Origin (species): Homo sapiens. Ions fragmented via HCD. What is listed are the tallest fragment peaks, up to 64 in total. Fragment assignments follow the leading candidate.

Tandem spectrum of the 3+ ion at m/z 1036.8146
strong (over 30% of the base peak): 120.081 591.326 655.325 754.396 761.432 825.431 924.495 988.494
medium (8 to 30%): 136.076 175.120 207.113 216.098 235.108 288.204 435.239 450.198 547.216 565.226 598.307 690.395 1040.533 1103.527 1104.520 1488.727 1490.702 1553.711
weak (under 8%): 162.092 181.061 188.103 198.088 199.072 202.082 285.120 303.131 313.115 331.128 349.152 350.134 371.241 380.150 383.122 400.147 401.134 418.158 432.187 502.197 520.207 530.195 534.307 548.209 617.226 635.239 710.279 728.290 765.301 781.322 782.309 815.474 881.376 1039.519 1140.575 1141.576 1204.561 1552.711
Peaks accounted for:
| m/z | ion |
|---|---|
| 175.120 | y1 +R |
| 288.204 | y2 +L |
| 435.239 | y3 +M[+15.9949] |
| 598.307 | y4 +Y |
| 655.325 | y5 +G |
| 754.396 | y6 +V |
| 825.431 | y7 +A |
| 988.494 | y8 +Y |
| 1103.527 | y9 +D |
| 1204.561 | y10 +T |
| 1552.711 | y13 +FSN |
| 371.241 | y3-CH4SO |
| 534.307 | y4-CH4SO |
| 591.326 | y5-CH4SO |
| 690.395 | y6-CH4SO |
| 761.432 | y7-CH4SO |
| 924.495 | y8-CH4SO |
| 1039.519 | y9-CH4SO |
| 1140.575 | y10-CH4SO |
| 188.103 | int. NT-CO |
| 198.088 | int. NT-H2O |
| 202.082 | int. SN |
| 207.113 | int. FS-CO |
| 216.098 | int. NT |
| 235.108 | int. FS |
| 285.120 | int. SNT-H2O |
| 303.131 | int. SNT |
| 313.115 | int. NTD-H2O |
| 331.128 | int. NTD |
| 349.152 | int. FSN |
| 350.134 | int. DYA |
| 418.158 | int. SNTD |
| 450.198 | int. FSNT |
| 120.081 | imm(F) |
| 136.076 | imm(Y) |
| 1104.520 | y9 M+1 |
| 1553.711 | y13 M+1 |
Ranking:
* SPLFRGQEDASPDRFSNTDYAVGYM[+15.9949]LR	fairly high, 90%
Error: -6.0 ppm
Share of listed intensity explained: 82%
Cleavages seen: 11 of 26
Protein's organism: Homo sapiens